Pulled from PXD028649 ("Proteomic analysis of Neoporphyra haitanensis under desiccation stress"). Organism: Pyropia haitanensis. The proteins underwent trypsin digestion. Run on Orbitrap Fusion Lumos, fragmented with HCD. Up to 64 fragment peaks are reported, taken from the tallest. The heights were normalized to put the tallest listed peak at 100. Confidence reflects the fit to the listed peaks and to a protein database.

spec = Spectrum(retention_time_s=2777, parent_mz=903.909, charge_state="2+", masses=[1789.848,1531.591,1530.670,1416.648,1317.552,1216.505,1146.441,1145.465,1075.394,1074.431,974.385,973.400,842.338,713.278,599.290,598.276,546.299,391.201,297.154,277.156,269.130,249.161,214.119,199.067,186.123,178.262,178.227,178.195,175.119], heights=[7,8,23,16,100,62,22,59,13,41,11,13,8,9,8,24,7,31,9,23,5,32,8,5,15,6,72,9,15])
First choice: YLNVTAATMEDMYER
Probability: 99%
Mods: none
Calculated mass: 1805.7964 Da
Intensity explained: 67%
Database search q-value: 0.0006
Measured neutral mass: 1805.803 Da
Residues whose order the peaks leave open: Y1-L2, T8-M9, E10-D11, M12-E14
Peak labels:
y1	175.119
y4	598.276
y6	842.338
y8	1074.431
y9	1145.465
y10	1216.505
y11	1317.552
y13	1530.670
b2	277.156
b3	391.201
a2	249.161
internal NV-CO	186.123
internal NV	214.119